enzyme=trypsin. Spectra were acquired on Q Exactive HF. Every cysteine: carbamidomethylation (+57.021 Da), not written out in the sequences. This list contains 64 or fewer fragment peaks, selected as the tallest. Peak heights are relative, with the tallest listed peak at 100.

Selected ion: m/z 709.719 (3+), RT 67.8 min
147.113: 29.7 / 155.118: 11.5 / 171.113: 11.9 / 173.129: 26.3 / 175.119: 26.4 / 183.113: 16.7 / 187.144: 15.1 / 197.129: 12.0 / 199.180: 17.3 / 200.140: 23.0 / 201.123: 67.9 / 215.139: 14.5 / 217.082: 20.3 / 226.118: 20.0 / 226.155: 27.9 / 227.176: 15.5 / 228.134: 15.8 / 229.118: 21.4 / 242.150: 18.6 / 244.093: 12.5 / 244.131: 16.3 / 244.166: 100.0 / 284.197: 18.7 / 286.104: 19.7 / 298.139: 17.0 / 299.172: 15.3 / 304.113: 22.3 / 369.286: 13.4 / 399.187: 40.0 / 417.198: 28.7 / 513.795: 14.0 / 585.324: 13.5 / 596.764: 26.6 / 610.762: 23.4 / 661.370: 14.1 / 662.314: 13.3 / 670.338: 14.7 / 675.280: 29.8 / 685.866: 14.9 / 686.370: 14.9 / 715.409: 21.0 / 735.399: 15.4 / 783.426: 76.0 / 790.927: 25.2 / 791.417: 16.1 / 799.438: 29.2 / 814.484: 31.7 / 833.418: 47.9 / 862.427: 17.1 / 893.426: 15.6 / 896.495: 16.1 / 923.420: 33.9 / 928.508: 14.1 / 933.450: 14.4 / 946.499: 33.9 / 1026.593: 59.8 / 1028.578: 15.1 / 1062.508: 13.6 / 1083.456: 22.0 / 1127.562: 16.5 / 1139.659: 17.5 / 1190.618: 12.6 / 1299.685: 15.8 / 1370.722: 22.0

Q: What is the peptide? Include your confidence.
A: LSDTIQVACLPEKDSLLPK
Conf.: 99%
Lower-ranked matches: none close

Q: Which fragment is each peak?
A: y1 147.113, y2 244.166, y9 1026.593, y9²⁺ 513.795, y10 1139.659, y11 1299.685, y12 1370.722, y12²⁺ 685.866, y13²⁺ 735.399, y14²⁺ 799.438, b2 201.123, b4 417.198, y2-H2O 226.155, y14-NH3²⁺ 790.927, b2-H2O 183.113, b3-H2O 298.139, b4-H2O 399.187, a2 173.129, int. SDT-H2O 286.104, int. QVA 299.172, int. SDT 304.113, int. PEKDSL 670.338, y12²⁺ iso1 686.370

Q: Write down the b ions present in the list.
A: b2 and b4.

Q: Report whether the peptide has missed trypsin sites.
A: Count: 1. Location: after K13.